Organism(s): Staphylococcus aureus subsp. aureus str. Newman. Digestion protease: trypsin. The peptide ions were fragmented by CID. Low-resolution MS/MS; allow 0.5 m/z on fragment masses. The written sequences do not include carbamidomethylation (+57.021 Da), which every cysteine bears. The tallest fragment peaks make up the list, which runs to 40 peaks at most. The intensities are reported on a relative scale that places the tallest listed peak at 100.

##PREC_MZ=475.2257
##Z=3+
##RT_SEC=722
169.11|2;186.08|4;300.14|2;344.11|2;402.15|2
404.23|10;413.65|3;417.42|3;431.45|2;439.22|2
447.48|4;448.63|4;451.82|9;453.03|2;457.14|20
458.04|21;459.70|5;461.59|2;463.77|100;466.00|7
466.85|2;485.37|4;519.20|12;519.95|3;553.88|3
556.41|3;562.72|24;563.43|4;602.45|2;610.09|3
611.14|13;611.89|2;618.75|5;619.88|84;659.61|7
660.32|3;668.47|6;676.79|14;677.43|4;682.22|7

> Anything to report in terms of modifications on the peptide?
Yes, it has a heavy SILAC label on K8 and a heavy SILAC label on K13.

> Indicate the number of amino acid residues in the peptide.
Residues: 13.

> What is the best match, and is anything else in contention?
#1 ANNSTEDK[Label:13C(6)15N(2)]ASQDK[Label:13C(6)15N(2)], very strong, 99%

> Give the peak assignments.
169.11 b2-NH3
186.08 b2
300.14 b3
404.23 y7++
451.82 y12+++
485.37 y4
519.20 y9++
556.41 y5
562.72 y10++
611.14 y11-H2O++ or y11-NH3++
619.88 y11++
676.79 y12++